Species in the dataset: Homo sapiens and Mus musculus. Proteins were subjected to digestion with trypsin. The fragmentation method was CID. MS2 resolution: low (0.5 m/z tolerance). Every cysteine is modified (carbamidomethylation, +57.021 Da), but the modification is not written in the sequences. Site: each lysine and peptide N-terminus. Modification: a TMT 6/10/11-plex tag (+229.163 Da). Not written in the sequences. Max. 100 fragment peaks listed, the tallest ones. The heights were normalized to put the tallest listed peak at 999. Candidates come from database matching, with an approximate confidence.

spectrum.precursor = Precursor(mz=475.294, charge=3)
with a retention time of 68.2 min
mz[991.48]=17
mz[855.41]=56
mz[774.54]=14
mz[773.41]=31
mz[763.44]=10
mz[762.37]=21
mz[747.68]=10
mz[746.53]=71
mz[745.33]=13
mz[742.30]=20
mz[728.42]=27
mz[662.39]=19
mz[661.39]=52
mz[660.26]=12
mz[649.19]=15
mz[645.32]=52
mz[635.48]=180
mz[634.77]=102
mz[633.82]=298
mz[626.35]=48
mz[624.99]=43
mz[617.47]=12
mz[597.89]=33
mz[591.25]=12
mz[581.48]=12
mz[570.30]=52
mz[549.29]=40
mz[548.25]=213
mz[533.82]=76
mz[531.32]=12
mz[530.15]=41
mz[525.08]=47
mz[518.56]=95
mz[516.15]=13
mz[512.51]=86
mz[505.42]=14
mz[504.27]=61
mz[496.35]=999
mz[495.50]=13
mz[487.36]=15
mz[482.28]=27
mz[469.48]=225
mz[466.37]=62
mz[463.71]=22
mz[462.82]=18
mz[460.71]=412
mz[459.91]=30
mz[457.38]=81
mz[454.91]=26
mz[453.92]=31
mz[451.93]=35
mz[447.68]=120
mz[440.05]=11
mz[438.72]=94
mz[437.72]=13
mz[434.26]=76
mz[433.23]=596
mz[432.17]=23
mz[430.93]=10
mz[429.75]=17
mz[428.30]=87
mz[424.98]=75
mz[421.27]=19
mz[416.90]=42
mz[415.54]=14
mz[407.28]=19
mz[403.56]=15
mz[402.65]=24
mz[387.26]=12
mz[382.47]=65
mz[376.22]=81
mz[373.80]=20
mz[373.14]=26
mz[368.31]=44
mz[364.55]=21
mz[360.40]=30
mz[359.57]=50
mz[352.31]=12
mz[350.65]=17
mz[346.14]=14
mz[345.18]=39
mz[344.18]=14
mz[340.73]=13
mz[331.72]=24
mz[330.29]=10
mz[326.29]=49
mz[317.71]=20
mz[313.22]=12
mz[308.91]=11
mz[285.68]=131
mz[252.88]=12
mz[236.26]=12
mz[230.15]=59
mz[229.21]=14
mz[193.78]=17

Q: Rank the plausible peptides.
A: RLYTLDGK (confidence 99%)

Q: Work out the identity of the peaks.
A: 376.22 (y1+) | 433.23 (y2+) | 434.26 (y2+ 13C) | 438.72 (b5++) | 469.48 (p-H2O+++) | 482.28 (b2-NH3+) | 496.35 (b6++) | 548.25 (y3+) | 549.29 (y3+ 13C) | 645.32 (b3-NH3+) | 661.39 (y4+) | 762.37 (y5+)

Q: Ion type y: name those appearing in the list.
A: y1, y2, y3, y4 and y5.

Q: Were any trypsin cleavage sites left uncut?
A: 1, on the C-terminal side of R1.